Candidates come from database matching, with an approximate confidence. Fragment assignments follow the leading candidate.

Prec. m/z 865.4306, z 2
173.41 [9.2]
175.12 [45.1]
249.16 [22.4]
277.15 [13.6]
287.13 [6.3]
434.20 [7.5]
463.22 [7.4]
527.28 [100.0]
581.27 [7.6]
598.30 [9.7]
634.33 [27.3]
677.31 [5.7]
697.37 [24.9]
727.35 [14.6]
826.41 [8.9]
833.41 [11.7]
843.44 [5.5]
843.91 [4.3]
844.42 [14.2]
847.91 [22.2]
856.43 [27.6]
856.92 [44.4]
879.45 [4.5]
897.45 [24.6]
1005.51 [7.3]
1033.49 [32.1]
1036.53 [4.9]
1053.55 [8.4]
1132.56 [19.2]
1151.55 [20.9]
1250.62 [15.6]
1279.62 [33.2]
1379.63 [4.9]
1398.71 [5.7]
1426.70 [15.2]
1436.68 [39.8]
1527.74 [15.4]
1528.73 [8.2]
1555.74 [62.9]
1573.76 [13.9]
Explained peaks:
y1	175.12
a2	249.16
b2	277.15
y2-17	287.13
y3-17	434.20
b4	463.22
y8^2	527.28
y4-17	581.27
y4	598.30
y10^2	634.33
b6	677.31
y5	697.37
y12^2	727.35
y6	826.41
b7	833.41
precursor-18^2	856.43
precursor-17^2	856.92
y7	897.45
b9	1033.49
y8-17	1036.53
y8	1053.55
b10	1132.56
y9-17	1151.55
y10-17	1250.62
b11	1279.62
a12	1398.71
b12	1426.70
y12-17	1436.68
a13	1527.74
b13	1555.74
Shortlist:
1) YLGEVDRAEVFFER, 99%
Mods: none; Chemical formula: C79H116N20O24; Mass error: -0.3 ppm; Bonds covered: 10 of 13; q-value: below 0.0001; Organism: Ferrimicrobium acidiphilum; Precursor neutral mass: 1728.847 Da

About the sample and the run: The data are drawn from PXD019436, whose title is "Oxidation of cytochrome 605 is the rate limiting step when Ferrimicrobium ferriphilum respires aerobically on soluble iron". Sample origin: Ferrimicrobium acidiphilum DSM 19497. Conditions of this sample: strain: DSM 19497; material: cells. Digest: trypsin. MS2 spectra: HCD, acquired on Orbitrap Fusion.